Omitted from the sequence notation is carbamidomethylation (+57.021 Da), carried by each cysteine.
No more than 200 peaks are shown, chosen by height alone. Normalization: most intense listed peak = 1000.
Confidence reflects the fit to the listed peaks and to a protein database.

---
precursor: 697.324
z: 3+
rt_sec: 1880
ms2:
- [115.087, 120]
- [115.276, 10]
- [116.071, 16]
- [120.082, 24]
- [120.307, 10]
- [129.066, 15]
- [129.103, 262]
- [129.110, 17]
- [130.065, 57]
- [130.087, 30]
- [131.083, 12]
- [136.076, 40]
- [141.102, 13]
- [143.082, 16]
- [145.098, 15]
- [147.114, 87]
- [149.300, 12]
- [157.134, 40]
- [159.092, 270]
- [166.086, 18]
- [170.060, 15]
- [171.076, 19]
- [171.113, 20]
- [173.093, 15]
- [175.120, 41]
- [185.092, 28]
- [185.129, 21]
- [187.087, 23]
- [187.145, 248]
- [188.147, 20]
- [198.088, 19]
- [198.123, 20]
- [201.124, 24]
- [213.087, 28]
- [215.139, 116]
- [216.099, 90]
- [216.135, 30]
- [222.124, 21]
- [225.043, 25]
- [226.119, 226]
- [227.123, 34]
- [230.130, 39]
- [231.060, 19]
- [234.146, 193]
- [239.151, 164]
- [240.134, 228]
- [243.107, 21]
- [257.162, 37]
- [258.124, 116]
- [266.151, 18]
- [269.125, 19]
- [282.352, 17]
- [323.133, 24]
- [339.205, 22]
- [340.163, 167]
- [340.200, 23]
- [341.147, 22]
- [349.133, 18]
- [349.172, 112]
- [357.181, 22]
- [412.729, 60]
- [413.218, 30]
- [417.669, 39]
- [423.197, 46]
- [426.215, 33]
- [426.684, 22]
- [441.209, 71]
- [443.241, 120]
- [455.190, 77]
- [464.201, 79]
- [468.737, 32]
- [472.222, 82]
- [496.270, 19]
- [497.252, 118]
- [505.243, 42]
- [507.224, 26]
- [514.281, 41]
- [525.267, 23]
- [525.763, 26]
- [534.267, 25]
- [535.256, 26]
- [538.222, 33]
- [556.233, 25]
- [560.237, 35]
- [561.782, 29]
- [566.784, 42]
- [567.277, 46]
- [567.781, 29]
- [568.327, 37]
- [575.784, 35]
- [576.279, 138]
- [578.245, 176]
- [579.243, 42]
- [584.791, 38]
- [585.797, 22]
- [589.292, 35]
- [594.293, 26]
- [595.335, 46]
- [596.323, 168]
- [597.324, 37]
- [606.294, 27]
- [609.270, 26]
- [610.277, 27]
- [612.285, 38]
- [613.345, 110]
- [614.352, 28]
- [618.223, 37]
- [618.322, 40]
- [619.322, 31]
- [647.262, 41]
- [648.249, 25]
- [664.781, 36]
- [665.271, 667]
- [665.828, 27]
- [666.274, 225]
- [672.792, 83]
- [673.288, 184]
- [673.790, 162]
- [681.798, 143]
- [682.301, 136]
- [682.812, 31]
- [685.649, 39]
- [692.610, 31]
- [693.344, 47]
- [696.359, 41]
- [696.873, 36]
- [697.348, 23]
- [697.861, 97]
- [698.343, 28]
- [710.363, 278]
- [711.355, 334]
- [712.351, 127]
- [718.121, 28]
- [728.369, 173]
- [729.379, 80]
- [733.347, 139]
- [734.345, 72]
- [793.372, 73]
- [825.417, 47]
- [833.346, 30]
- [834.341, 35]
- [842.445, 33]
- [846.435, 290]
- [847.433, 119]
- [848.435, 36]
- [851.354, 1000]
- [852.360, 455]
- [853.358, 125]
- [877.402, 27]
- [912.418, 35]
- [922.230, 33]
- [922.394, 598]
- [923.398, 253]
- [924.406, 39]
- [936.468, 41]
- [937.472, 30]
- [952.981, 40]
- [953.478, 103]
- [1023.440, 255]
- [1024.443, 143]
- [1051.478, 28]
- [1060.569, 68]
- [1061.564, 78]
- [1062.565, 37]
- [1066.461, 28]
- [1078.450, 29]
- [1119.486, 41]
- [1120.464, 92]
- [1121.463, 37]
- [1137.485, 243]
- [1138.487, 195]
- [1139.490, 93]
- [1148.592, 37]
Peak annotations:
y1 147.114
y2 234.146
y3 349.172
y4 464.201
y5 578.245
y6 665.271
y7 851.354
y8 922.394
y9 1023.440
y10 1137.485
y12++ 681.798
b2 257.162
b3 443.241
b3++ 222.124
b4 514.281
b5 613.345
b6 728.369
b7 825.417
b7++ 413.218
b8 953.478
b9++ 534.267
b10++ 584.791
y1-H2O 129.103
y1-NH3 130.087
y2-H2O 216.135
y3-H2O++ 166.086
y5-H2O 560.237
y6-H2O 647.262
y6-NH3 648.249
y7-H2O 833.346
y7-NH3 834.341
y7-NH3++ 417.669
y10-H2O 1119.486
y10-NH3 1120.464
y12-H2O++ 672.792
y12-NH3++ 673.288
b2-H2O 239.151
b2-NH3 240.134
b3-NH3 426.215
b4-H2O 496.270
b4-NH3 497.252
b5-H2O 595.335
b5-NH3 596.323
b6-H2O 710.363
b6-NH3 711.355
b8-NH3 936.468
b8-NH3++ 468.737
b9-H2O++ 525.267
b9-NH3++ 525.763
b10-H2O++ 575.784
b10-NH3++ 576.279
internal TA-CO 145.098
internal AV 171.113
internal TA 173.093
internal DP-CO 185.092
internal NT-H2O 198.088
internal PQ-CO 198.123
internal DP 213.087
internal NT 216.099
internal PQ 226.119
internal WA-CO 230.130
internal DD 231.060
internal QN 243.107
internal WA 258.124
internal PQN 340.163
internal DPQ 341.147
internal PQNT 441.209
internal DPQN 455.190
internal WAVD 472.222
immonium W 159.092
internal PQ 13C 227.123
y5 13C 579.243
b5-NH3 13C 597.324
b5 13C 614.352
y6 13C 666.274
y12-NH3++ 13C 673.790
y12++ 13C 682.301
b6 13C 729.379
y7 13C 852.360
y7 13C2 853.358
y8 13C 923.398
y8 13C2 924.406
b8-NH3 13C 937.472
y9 13C 1024.443
y10-NH3 13C 1121.463
y10 13C 1138.487
y10 13C2 1139.490
Candidates:
  QKWAVDPQNTAWSNDDSK (confidence 0.99)
Modifications: none
Calculated monoisotopic mass: 2088.9501 Da
Matched intensity: 74%
Protein's organism: Homo sapiens
Precursor neutral mass: 2088.950 Da
Order not shown by the fragments: Q1-K2

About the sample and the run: The sample analysed here came from Homo sapiens. The proteins had been digested by trypsin. Fragmentation type: HCD.